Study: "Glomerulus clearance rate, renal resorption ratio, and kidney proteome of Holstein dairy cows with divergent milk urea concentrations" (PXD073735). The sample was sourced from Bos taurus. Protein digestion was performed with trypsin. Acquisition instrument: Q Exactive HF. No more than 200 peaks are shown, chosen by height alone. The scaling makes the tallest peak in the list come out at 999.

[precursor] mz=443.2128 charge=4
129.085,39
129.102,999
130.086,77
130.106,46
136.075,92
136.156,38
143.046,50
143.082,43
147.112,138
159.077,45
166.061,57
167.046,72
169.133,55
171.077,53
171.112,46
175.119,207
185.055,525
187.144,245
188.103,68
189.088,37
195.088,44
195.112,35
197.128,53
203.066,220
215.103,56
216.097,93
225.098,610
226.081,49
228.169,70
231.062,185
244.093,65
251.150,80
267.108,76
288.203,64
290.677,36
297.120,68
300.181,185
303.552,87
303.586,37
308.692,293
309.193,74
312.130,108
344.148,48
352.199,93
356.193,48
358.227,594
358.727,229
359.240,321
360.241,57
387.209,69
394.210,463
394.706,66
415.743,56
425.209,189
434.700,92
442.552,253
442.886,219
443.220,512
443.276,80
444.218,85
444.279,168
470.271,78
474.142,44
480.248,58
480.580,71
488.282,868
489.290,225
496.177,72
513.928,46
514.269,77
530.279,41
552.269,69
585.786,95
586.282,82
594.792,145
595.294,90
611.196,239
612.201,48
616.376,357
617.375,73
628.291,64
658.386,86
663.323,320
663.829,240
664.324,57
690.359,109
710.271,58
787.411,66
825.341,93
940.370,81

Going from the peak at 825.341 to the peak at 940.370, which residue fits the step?
The residue matching the gap of 115.029 is aspartate (D), residue mass 115.027.

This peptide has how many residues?
The peptide is 15 residues long.

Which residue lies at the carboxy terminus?
R, that is, arginine.

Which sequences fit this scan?
DDTIHENDDVKEAIR (high)

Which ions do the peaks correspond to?
y_4 (488.28); y_6++ (358.23); y_5 (616.38); y_3 (359.24); y_11++ (663.32); y_5++ (308.69); y_11++ isotope (663.83); y_6++ isotope (358.73); a_2 (203.07); y_1 (175.12); y_5-NH3++ (300.18); b_2 (231.06); y_10++ (594.79); y_10-H2O++ (585.79); internal-EN-CO (216.10); internal-TIH (352.20); b_7 (825.34); y_10++ isotope (595.29); y_10-H2O++ isotope (586.28); b_8 (940.37); internal-IH (251.15); y_4-H2O (470.27); internal-HE (267.11); y_5++ isotope (309.19); y_5 isotope (617.38); internal-HEND (496.18); y_12+++ isotope (480.58); internal-VK (228.17); y_14+++ (552.27); internal-EN (244.09); y_2 (288.20); y_12+++ (480.25); y_3 isotope (360.24); internal-DV (215.10); y_7++ (415.74); internal-EN-H2O (226.08); y_13+++ (513.93); y_9++ (530.28)

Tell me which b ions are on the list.
b2, b7 and b8.

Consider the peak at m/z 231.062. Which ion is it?
The annotation at m/z 231.062 is b_2, which stands for the first 2 residues (DD), charge 1+.